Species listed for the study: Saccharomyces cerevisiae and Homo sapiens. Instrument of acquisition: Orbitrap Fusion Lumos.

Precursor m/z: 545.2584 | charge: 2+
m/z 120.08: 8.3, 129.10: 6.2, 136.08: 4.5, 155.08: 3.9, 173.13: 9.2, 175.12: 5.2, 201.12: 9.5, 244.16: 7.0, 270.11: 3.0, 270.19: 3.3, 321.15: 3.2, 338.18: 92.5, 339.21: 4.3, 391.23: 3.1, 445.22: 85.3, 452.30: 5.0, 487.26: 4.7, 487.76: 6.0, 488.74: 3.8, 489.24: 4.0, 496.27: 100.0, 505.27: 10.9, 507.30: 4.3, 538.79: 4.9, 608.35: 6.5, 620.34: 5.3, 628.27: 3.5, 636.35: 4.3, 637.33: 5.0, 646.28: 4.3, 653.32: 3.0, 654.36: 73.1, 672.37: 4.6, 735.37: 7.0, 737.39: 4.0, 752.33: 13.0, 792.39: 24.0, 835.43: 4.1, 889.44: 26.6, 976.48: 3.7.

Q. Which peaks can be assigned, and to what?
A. 175.12 = y1, 338.18 = y2, 653.32 = y5, 270.19 = b2, 752.33 = b6, 321.15 = y2-NH3, 835.43 = y7-H3PO4, 339.21 = b3-H3PO4, 452.30 = b4-H3PO4, 654.36 = b6-H3PO4, 496.27 = prec-H3PO4^2, 173.13 = int IS-CO, 201.12 = int IS, 136.08 = imm. Y

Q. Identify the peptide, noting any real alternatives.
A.
  RLS[Phospho]ISDYR, 98%

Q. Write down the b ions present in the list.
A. b2 and b6.